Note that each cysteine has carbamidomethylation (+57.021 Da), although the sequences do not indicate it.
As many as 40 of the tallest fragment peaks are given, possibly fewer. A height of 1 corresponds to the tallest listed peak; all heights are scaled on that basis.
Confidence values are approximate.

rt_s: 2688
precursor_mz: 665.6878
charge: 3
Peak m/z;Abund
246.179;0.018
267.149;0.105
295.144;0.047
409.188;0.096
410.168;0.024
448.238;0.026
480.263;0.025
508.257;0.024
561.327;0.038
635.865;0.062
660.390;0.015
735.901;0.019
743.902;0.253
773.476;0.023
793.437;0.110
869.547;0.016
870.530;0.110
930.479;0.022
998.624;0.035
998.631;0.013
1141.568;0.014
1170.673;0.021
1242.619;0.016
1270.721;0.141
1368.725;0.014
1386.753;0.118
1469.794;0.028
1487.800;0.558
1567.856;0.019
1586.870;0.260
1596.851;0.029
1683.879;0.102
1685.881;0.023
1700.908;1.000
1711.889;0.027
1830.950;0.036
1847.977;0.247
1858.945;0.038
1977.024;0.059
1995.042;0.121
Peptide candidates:
1. FFNVTN[+0.9840]TGDKPLVLSN[+0.9840]VK [70%]
2. FFNVTNTGDKPLVLSN[+0.9840]VK at M+1 [25%]
Precursor neutral mass: 1994.042 Da
Fragment assignments (top candidate):
1700.908 → y16+
1487.800 → y14+
1586.870 → y15+
1847.977 → y17+
1995.042 → parent+
1386.753 → y13+
870.530 → y8+
267.149 → a2+
1683.879 → y16-NH3+
409.188 → b3+
295.144 → b2+
561.327 → y5+
998.624 → y9+
1469.794 → y14-H2O+
448.238 → y4+
480.263 → a4+
508.257 → b4+
773.476 → y7+
1170.673 → y11+
246.179 → y2+
660.390 → y6+
1368.725 → y13-H2O+

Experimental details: The origin of the sample is Chryseobacterium nematophagum. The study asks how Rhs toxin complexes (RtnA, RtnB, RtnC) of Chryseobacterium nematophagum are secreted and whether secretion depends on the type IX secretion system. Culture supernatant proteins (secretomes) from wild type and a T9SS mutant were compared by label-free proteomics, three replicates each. The sample: material: culture supernatant (secreted proteins); genotype: wild type; time: overnight culture; extract: TCA precipitation. Protease for the digest: trypsin. The experiment used timsTOF HT as its mass spectrometer.